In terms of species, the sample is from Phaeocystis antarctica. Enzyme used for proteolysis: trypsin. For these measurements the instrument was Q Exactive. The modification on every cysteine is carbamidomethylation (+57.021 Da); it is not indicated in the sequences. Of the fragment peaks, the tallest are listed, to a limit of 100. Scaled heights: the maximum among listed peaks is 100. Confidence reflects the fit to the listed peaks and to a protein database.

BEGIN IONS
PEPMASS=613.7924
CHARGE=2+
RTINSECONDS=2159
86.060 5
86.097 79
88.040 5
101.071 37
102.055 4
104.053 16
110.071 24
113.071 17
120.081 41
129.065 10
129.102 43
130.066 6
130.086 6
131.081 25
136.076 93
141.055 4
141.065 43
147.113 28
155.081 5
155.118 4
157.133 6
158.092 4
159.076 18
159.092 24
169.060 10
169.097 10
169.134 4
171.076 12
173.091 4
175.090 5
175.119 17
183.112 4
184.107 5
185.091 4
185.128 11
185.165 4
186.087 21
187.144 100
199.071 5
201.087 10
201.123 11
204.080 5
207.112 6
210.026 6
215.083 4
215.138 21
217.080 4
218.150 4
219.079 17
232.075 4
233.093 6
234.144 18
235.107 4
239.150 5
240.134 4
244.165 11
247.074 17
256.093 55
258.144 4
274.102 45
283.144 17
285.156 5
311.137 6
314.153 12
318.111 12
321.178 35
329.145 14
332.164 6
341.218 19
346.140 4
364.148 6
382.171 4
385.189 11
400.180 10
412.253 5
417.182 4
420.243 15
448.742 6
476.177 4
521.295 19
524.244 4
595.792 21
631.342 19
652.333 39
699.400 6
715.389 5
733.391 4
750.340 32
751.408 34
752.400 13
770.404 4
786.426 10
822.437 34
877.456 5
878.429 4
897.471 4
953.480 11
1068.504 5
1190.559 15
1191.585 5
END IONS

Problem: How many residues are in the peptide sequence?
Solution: A total of 12 residues.

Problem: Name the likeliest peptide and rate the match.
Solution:
1. GTDMAVMTVSSK | 99%

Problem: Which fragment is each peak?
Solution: 88.040 = D immonium | 104.053 = M immonium | 129.102 = y1-H2O | 130.086 = y1-NH3 | 131.081 = a2 | 141.065 = b2-H2O | 147.113 = y1 | 159.076 = b2 | 234.144 = y2 | 256.093 = b3-H2O | 274.102 = b3 | 314.153 = VMT-H2O internal | 318.111 = DMA internal | 321.178 = y3 | 332.164 = VMT internal | 417.182 = DMAV internal | 420.243 = y4 | 476.177 = b5 | 521.295 = y5 | 652.333 = y6 | 733.391 = y7-H2O | 751.408 = y7 | 822.437 = y8 | 953.480 = y9 | 1068.504 = y10

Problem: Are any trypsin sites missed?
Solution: It has none.

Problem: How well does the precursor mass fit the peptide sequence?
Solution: Calculated m/z: 613.7914; error: +1.6 ppm.